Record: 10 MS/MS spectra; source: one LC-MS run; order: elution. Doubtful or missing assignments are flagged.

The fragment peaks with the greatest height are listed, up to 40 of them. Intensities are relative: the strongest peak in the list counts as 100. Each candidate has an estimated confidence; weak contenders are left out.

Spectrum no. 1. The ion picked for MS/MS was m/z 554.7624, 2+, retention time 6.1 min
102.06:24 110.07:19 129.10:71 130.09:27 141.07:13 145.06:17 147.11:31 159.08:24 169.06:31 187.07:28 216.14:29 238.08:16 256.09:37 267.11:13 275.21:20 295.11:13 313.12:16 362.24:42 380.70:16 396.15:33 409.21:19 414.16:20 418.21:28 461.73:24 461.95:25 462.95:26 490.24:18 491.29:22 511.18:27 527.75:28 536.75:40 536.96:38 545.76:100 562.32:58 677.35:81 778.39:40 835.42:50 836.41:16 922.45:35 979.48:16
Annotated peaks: y1 +K at 147.11, y2 +K at 275.21, y3 +S at 362.24, y4 +E at 491.29, y5 +A at 562.32, y6 +D at 677.35, y7 +T at 778.39, y8 +G at 835.42, y8++ at 418.21, y9 +S at 922.45, y9++ at 461.73, y10 +G at 979.48, y10++ at 490.24, b2 +EG at 187.07, y1-H2O at 129.10, y1-NH3 at 130.09, y7-H2O++ at 380.70, y8-H2O++ at 409.21, b2-H2O at 169.06, b3-H2O at 256.09, b4-H2O at 313.12, b5-H2O at 414.16, a1 at 102.06, a2 at 159.08, parent-H2O++ at 545.76, GS internal at 145.06, SK internal at 216.14
Possible identities: {"EGSGTDAESKK": "99%"}
Error: +5.3 ppm
Matched intensity: 75%
Species: Saccharomyces cerevisiae
Order not fixed by the main ion series: none

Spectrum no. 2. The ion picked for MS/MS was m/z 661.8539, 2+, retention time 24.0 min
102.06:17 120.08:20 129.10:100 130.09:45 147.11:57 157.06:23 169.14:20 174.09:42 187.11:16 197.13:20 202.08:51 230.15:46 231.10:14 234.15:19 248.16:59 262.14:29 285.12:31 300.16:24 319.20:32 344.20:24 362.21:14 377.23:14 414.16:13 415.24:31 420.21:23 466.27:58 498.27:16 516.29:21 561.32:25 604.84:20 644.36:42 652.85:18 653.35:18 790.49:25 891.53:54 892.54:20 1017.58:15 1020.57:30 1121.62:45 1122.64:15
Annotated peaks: y1 +K at 147.11, y2 +T at 248.16, y3 +A at 319.20, y4 +F at 466.27, y7 +KPV at 790.49, y8 +T at 891.53, y9 +E at 1020.57, y10 +T at 1121.62, y10++ at 561.32, y11++ +S at 604.84, b2 +NS at 202.08, y1-H2O at 129.10, y1-NH3 at 130.09, y2-H2O at 230.15, b3-H2O at 285.12, b4-H2O at 414.16, a2 at 174.09, parent-H2O++ at 652.85, parent-NH3++ at 653.35, PV-CO internal at 169.14, PV internal at 197.13, TE internal at 231.10, PVF internal at 344.20, PVFA internal at 415.24, PVFAT internal at 516.29, imm. E at 102.06, imm. F at 120.08
Possible identities: {"NSTETKPVFATK": "99%"}
Error: +4.1 ppm
Matched intensity: 78%
Species: Saccharomyces cerevisiae
Order not fixed by the main ion series: K6-V8

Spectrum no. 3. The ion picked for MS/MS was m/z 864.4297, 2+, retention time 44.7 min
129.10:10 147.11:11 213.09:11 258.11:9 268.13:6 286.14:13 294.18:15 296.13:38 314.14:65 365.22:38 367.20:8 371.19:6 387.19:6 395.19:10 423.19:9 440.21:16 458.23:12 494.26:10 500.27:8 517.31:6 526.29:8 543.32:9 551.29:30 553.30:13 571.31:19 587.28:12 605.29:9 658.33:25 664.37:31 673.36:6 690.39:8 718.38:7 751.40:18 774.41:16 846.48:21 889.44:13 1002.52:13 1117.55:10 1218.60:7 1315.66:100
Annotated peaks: y1 +K at 147.11, y9 at 1117.55, y10 +T at 1218.60, y1-H2O at 129.10
Possible identities: {"LSGNHTFDTTQSKYK selected as M+1": "60%", "other": "40%"}

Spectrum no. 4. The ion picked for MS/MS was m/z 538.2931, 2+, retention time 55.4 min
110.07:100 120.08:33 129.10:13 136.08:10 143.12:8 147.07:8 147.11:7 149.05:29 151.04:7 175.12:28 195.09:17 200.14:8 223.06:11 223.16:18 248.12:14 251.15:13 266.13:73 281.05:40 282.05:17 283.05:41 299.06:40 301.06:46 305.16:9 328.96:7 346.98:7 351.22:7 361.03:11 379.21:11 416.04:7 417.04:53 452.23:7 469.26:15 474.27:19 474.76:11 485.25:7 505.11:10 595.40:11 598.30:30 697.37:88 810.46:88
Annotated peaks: y1 +R at 175.12, y3 +FF at 469.26, y4 +E at 598.30, y5 +V at 697.37, y6 +L at 810.46, y7++ +H at 474.27, b3 +AGH at 266.13, b4 +L at 379.21, y2-NH3 at 305.16, y3-NH3 at 452.23, b3-H2O at 248.12, GH internal at 195.09, HL-CO internal at 223.16, HL internal at 251.15, imm. H at 110.07, imm. F at 120.08
Possible identities: {"AGHLVEFFR": "99%"}
Error: +9.8 ppm
Matched intensity: 57%
Species: Saccharomyces cerevisiae
Order not fixed by the main ion series: A1-G2

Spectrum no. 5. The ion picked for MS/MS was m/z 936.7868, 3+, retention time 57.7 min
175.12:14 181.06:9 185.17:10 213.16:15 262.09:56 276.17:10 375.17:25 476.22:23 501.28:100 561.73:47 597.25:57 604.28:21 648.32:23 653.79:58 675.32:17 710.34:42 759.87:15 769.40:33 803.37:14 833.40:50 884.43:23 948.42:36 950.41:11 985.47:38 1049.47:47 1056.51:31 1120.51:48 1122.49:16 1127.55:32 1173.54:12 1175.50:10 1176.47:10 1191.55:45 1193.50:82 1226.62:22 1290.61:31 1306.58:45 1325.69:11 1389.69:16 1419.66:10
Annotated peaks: y1 +R at 175.12, y2 +T at 276.17, y4 +PQ at 501.28, y5 +M[Oxidation] at 648.32, y7 +GQ at 833.40, y8 +D at 948.42, y9 +T at 1049.47, y10 +A at 1120.51, y11 +A at 1191.55, y12 +V at 1290.61, y13 +V at 1389.69, b9 at 950.41, b12 +DGA at 1193.50, b13 +I at 1306.58, b14 +I at 1419.66, y7-CH4SO at 769.40, y8-CH4SO at 884.43, y9-CH4SO at 985.47, y10-CH4SO at 1056.51, y11-CH4SO at 1127.55, y11-H2O at 1173.54, y12-CH4SO at 1226.62, y13-CH4SO at 1325.69, b12-NH3 at 1176.47, IV-CO internal at 185.17, IV internal at 213.16
Possible identities: {"NMITGAAQM[Dioxidation]DGAIIVVAATDGQM[Oxidation]PQTR": "45%", "NM[Dioxidation]ITGAAQMDGAIIVVAATDGQM[Oxidation]PQTR": "40%", "other": "15%"}
The doubt is over which residue is modified.
Species: Saccharomyces cerevisiae

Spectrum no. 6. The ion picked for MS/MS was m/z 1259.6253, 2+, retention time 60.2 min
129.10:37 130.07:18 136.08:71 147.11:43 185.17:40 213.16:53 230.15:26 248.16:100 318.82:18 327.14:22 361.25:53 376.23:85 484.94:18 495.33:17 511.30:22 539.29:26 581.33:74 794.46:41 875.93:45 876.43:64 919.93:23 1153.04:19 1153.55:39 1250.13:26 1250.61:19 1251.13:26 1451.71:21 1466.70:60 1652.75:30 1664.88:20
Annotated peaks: y1 +K at 147.11, y2 +T at 248.16, y3 +I at 361.25, y5 +GY at 581.33, y8 +GGV at 794.46, y13 at 1451.71, y16++ +SPD at 875.93, y20++ at 1153.04, b2 +IV at 213.16, b3 +Y at 376.23, b4 +Y at 539.29, b12 at 1466.70, b13 +W at 1652.75, y1-H2O at 129.10, y2-H2O at 230.15, a2 at 185.17, parent-H2O++ at 1250.13, parent-NH3++ at 1250.61, YY internal at 327.14, imm. Y at 136.08, y16++ M+1 at 876.43, y20++ M+1 at 1153.55
Possible identities: {"IVYYLDSPDREDWAGGVGYITK selected as M+1": "99%"}
Matched intensity: 86%
Species: Saccharomyces cerevisiae
Order not fixed by the main ion series: I1-V2, L5-D6, S7-D9, R10-D12, G15-V17, G18-Y19

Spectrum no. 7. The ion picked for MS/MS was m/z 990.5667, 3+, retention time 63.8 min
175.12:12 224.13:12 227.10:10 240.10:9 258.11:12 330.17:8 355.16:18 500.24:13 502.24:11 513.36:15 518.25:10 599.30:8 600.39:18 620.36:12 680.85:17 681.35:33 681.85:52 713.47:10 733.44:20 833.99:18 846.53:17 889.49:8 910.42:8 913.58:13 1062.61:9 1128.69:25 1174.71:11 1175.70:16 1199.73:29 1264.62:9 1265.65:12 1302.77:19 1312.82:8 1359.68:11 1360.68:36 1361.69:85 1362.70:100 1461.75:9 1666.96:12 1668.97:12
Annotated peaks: y1 +R at 175.12, y4 +PLK at 513.36, y5 +S at 600.39, y6 +L at 713.47, y8 +SL at 913.58, y10 +SQ at 1128.69, y11 +A at 1199.73, y12 +L at 1312.82, y15 +PEQ at 1666.96, y15++ at 833.99, y19++ at 1062.61, y21++ +II at 1175.70, b5 at 620.36, b6 +I at 733.44, b7 +I at 846.53, b10 +SLQ at 1174.71, y16-H2O++ at 889.49, QQ[Deamidated]P internal at 355.16
Possible identities: {"LLQQHIISLQQ[Deamidated]PEQLASQSLLSPLKR": "50%", "LLQQHIISLQQPEQLASQSLLSPLKR selected as M+1": "25%", "LLQQHIISLQ[Deamidated]QPEQLASQSLLSPLKR": "10%", "other": "15%"}
Either deamidation, or the instrument picked a heavier isotope.
Species: Saccharomyces cerevisiae

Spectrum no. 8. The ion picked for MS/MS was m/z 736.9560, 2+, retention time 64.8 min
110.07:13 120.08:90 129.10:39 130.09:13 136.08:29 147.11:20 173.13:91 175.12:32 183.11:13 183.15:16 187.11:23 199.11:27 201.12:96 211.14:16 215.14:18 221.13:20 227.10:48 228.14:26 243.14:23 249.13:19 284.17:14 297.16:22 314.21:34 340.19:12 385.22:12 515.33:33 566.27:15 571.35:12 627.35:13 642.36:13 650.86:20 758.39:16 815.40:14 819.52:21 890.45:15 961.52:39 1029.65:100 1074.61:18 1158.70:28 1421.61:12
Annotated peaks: y1 +K at 147.11, y7 at 819.52, y9 +PI at 1029.65, y9++ at 515.33, y10 +E at 1158.70, b2 +SI at 201.12, b3 +I at 314.21, y1-H2O at 129.10, y1-NH3 at 130.09, y10-NH3++ at 571.35, b2-H2O at 183.11, a2 at 173.13, PI-CO internal at 183.15, EP-CO internal at 199.11, PI internal at 211.14, IE-CO internal at 215.14, EP internal at 227.10, IE internal at 243.14, IEP internal at 340.19, imm. F at 120.08
Possible identities: {"SIIEPIVNFALKK selected as M+1": "75%", "other": "25%"}

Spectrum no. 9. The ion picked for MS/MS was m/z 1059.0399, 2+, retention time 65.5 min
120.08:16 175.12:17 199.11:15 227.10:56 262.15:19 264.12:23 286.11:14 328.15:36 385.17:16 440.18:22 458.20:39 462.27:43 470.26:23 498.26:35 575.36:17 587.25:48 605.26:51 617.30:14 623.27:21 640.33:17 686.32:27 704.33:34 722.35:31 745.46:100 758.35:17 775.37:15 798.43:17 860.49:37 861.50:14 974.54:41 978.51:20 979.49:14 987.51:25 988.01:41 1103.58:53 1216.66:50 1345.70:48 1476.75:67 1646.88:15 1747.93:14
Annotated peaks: y1 +R at 175.12, y2 +S at 262.15, y4 +TV at 462.27, y5 +I at 575.36, y7 +GL at 745.46, y8 +N[Deamidated] at 860.49, y9 +N at 974.54, y10 +E at 1103.58, y11 +L at 1216.66, y12 +E at 1345.70, y13 +M at 1476.75, y18++ at 987.51, b7 at 640.33, y18-H2O++ at 978.51, PE-CO internal at 199.11, PE internal at 227.10, PET internal at 328.15, PETG internal at 385.17, PETGI internal at 498.26, y18++ M+1 at 988.01
Possible identities: {"AAPETGIMELENN[Deamidated]GLITVSR selected as M+1": "75%", "other": "25%"}

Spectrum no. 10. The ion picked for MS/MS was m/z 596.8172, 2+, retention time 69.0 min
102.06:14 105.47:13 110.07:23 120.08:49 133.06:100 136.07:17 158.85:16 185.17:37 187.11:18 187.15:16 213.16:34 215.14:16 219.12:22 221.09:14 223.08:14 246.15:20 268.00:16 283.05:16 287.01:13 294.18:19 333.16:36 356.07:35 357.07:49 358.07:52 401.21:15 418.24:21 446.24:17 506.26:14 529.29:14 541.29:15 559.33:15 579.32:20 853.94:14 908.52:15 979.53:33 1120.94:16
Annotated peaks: y1 +N at 133.06, y2 +L at 246.15, b2 +FA at 219.12, b3 +N at 333.16, b4 +I at 446.24, b5 +L at 559.33, a4 at 418.24, imm. E at 102.06, imm. F at 120.08
Possible identities: {"FANILESATLN": "99%"}
Error: +5.3 ppm
Matched intensity: 34%
Species: Saccharomyces cerevisiae
Order not fixed by the main ion series: F1-A2, E6-T9

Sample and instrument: Taxon: Saccharomyces cerevisiae. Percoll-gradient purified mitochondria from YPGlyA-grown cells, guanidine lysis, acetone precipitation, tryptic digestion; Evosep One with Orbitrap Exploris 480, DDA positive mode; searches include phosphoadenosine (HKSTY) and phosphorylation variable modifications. The sample: material: mitochondria; genotype: wild type; method: Orbitrap Exploris 480, DDA positive mode. Digested with trypsin. Note that fragmentation was by HCD.